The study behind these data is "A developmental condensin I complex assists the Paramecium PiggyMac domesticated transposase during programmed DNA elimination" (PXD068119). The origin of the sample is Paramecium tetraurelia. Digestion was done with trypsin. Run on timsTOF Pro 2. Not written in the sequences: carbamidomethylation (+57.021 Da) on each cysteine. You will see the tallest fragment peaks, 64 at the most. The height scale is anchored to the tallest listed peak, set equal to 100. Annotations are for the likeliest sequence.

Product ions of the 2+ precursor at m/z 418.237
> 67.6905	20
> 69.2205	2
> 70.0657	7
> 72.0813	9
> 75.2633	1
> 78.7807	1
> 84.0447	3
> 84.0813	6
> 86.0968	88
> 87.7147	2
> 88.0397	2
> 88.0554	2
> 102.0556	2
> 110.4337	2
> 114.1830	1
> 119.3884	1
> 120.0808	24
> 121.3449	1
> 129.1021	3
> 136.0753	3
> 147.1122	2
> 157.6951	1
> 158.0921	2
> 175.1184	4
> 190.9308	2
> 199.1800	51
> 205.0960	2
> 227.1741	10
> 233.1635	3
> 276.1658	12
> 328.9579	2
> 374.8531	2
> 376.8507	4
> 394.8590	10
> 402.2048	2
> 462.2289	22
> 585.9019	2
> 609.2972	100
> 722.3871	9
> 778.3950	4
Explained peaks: 609.2972 is y5 | 86.0968 is Imm-L/I | 199.1800 is a2 | 120.0808 is Imm-F | 462.2289 is y4 | 276.1658 is y2 | 227.1741 is b2 | 722.3871 is y6 | 175.1184 is y1 | 84.0447 is Imm-E-H2O | 205.0960 is int(FG) | 158.0921 is y1-NH3 | 102.0556 is Imm-E
Proposed peptides: {"LLFGETR": "95%"}
PTMs: none | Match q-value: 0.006 | Residues whose order the peaks leave open: G4-E5